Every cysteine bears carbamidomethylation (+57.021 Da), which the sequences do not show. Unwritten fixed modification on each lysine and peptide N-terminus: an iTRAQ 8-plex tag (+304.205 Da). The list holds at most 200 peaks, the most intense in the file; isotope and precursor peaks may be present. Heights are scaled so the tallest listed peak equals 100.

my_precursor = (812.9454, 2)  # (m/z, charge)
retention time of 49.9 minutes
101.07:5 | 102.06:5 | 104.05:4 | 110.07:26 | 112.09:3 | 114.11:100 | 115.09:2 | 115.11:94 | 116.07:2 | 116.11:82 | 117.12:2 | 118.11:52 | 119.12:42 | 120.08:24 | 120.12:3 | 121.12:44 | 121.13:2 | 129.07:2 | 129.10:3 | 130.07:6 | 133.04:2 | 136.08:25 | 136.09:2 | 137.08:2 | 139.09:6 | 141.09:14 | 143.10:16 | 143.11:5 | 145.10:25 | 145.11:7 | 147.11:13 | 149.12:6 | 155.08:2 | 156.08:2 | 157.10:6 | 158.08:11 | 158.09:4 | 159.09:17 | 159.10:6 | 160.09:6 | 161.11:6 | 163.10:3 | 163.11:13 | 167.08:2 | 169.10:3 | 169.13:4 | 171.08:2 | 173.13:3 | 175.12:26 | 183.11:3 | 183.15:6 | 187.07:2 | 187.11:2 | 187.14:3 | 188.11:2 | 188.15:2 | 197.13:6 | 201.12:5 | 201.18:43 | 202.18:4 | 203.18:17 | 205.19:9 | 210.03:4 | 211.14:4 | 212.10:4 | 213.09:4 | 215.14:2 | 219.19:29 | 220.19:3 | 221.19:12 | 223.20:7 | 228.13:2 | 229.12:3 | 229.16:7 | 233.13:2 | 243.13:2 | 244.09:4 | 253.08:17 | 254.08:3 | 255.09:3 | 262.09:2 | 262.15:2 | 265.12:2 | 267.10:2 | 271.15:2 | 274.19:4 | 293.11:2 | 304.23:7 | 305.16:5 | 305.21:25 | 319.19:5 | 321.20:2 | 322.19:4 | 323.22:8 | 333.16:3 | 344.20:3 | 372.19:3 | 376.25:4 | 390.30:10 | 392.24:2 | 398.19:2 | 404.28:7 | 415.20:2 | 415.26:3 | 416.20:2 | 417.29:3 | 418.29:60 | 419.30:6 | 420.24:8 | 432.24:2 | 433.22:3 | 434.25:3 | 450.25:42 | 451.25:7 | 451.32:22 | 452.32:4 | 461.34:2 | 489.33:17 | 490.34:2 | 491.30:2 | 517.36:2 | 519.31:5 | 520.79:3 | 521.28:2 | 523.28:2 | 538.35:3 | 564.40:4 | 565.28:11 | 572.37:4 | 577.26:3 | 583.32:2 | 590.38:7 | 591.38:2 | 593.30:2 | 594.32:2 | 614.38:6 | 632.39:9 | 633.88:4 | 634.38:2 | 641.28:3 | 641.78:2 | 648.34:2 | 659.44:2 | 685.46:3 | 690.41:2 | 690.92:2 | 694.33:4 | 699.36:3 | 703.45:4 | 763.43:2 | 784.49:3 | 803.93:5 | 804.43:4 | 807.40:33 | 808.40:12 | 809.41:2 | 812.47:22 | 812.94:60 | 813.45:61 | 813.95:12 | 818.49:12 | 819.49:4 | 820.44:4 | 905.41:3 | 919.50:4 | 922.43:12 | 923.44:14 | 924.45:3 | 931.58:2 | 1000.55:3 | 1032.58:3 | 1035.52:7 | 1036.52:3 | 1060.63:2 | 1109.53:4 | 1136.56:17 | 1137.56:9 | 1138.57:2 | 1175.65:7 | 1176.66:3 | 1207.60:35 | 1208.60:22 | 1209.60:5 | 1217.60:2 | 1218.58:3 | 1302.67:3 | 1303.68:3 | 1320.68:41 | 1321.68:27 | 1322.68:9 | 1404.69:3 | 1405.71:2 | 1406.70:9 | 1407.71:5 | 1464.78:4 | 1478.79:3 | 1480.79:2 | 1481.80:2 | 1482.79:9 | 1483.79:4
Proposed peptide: LATEVLFEQDR
Confidence: 98%
PTMs: only the fixed ones | Formula: C65[13C]7H117N18[15N]O23 | Theoretical neutral mass: 1623.8775 Da | Mass error: -0.8 ppm | Intensity explained: 46% | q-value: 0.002 | Protein match: Actin-related protein 10 (C7M84_019361, A0A3R7P739) | Residues: 266-276 | Precursor neutral mass: 1623.876 Da | Order not shown by the fragments: E4-V5, F7-D10
Fragment assignments: 101.07 [imm Q], 102.06 [imm E], 112.09 [imm R-NH3], 114.11 [reporter], 115.11 [reporter], 116.11 [reporter], 117.12 [reporter], 118.11 [reporter], 119.12 [reporter], 120.12 [reporter], 121.12 [reporter], 158.09 [y(1)-NH3], 175.12 [y(1)], 390.30 [a(1)], 418.29 [b(1)], 419.30 [b(1) M+1], 461.34 [a(2)], 489.33 [b(2)], 572.37 [b(3)-H2O], 590.38 [b(3)], 591.38 [b(3) M+1], 807.40 [y(6)], 808.40 [y(6) M+1], 809.41 [y(6) M+2], 812.94 [p++], 813.45 [p++ M+1], 813.95 [p++ M+2], 818.49 [b(5)], 819.49 [b(5) M+1], 931.58 [b(6)], 1035.52 [y(8)], 1036.52 [y(8) M+1], 1060.63 [b(7)-H2O], 1136.56 [y(9)], 1137.56 [y(9) M+1], 1138.57 [y(9) M+2], 1207.60 [y(10)], 1208.60 [y(10) M+1], 1209.60 [y(10) M+2]

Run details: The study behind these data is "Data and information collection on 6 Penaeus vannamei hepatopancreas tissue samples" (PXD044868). The biological source of the sample is Penaeus vannamei. Peptides were generated by digestion with trypsin. These spectra were measured on Q Exactive HF.